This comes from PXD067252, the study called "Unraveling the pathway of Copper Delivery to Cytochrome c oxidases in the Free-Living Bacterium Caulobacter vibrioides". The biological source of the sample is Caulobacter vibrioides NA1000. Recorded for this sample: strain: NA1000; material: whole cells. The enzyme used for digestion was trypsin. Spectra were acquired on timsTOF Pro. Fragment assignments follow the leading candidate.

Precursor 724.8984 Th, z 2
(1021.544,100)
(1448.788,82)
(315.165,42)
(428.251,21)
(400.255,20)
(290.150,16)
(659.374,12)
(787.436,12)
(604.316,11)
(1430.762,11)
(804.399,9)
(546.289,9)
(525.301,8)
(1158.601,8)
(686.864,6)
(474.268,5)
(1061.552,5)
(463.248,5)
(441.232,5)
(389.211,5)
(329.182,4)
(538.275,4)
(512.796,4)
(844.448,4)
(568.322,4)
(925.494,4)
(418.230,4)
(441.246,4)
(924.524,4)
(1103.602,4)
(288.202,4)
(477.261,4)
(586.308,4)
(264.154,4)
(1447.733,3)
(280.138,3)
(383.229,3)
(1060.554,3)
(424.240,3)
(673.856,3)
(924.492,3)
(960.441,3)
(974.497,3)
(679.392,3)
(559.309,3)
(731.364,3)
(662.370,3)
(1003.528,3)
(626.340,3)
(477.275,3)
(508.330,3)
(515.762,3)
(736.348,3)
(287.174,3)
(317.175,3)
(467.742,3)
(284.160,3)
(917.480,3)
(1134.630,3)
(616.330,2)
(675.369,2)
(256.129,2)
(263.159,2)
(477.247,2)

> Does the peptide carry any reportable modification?
Nope.

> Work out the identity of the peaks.
418.230 (y4); 546.289 (y6); 659.374 (y7); 787.436 (y8); 924.492 (y9); 1021.544 (y10); 1134.630 (y11); 315.165 (b3); 428.251 (b4); 525.301 (b5); 662.370 (b6); 616.330 (b12++); 329.182 (y3-H2O); 1003.528 (y10-H2O); 559.309 (y11-NH3++); 287.174 (a3); 400.255 (a4); 1448.788 (precursor)

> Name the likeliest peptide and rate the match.
SINIPHQLGAAEAK [99%]

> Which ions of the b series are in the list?
b3, b4, b5, b6 and b12.